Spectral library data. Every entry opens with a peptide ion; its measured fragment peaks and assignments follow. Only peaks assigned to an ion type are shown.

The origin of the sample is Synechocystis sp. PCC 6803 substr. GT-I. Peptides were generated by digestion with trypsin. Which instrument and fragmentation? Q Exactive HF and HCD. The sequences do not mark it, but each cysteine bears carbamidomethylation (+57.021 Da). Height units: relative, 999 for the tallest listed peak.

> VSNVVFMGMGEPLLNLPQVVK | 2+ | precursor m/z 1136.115
[1120.70, 999] = y10
[570.36, 509] = y5
[400.22, 375] = b4
[1494.83, 362] = y14
[1306.77, 321] = y12
[301.15, 262] = b3
[1772.95, 249] = y16
[1625.88, 246] = y15
[424.26, 147] = PQVV internal
[797.49, 131] = y7
[372.22, 130] = a4
[499.29, 128] = b5
[551.35, 110] = PLLNL internal
[646.36, 99] = b6
[341.22, 89] = LLN internal
[1249.75, 82] = y11
[325.19, 81] = NLP internal
[1437.81, 81] = y13
[683.45, 79] = y6
[910.57, 76] = y8
Estimated confidence: 99%

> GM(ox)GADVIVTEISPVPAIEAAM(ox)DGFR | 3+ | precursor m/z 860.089
[1193.56, 999] = y11
[597.28, 749] = y11++
[1129.56, 489] = y11-CH4SO
[912.39, 436] = y8
[783.35, 342] = y7
[1025.47, 310] = y9
[379.21, 248] = y3
[282.18, 228] = PAI internal
[1389.68, 220] = y13
[1096.51, 197] = y10
[660.30, 195] = b7
[712.31, 194] = y6
[848.39, 188] = y8-CH4SO
[989.46, 182] = b10
[759.37, 161] = b8
[411.22, 146] = PAIE internal
[1189.58, 128] = b12
[1385.70, 114] = b14
[547.22, 114] = b6
[1102.55, 111] = b11
[961.47, 108] = y9-CH4SO
[565.28, 97] = y11-CH4SO++
[641.27, 95] = y5
[971.45, 94] = b10-H2O
[1326.69, 83] = y13-CH4SO M+1
[1325.68, 81] = y13-CH4SO
[1171.56, 75] = b12-H2O
Estimated confidence: 99%

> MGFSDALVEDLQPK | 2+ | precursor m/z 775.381
[120.08, 999] = imm F
[244.17, 797] = y2
[828.45, 755] = y7
[941.53, 534] = y8
[1214.63, 493] = y11
[729.38, 485] = y6
[1012.57, 340] = y9
[189.07, 319] = b2
[1127.59, 313] = y10
[336.14, 271] = b3
[485.31, 205] = y4
[600.34, 187] = y5
[355.20, 129] = y3-NH3
[372.22, 119] = y3
[538.20, 106] = b5
[1418.72, 102] = y13
[274.10, 102] = SDA internal
[354.21, 101] = y3-H2O
[520.19, 101] = b5-H2O
[226.15, 99] = y2-H2O
[722.32, 96] = b7
[129.10, 89] = y1-H2O
[609.23, 86] = b6
[407.16, 77] = GFSD internal
[292.13, 75] = GFS internal
[423.17, 73] = b4
[350.13, 72] = FSD internal
[405.16, 70] = b4-H2O
[591.22, 69] = b6-H2O
[457.23, 68] = LVED internal
[205.10, 68] = GF internal
[177.10, 68] = GF-CO internal
[387.19, 66] = SDAL internal
[147.11, 63] = y1
[161.07, 59] = a2
[235.11, 58] = FS internal
[332.12, 57] = FSD-H2O internal
[357.18, 57] = DLQ internal
[300.16, 54] = DAL internal
[821.38, 53] = b8
[694.32, 48] = a7
[344.15, 47] = VED internal
[704.31, 47] = b7-H2O
[1361.70, 46] = y12
[486.22, 45] = EDLQ internal
[308.14, 43] = a3
Estimated confidence: 99%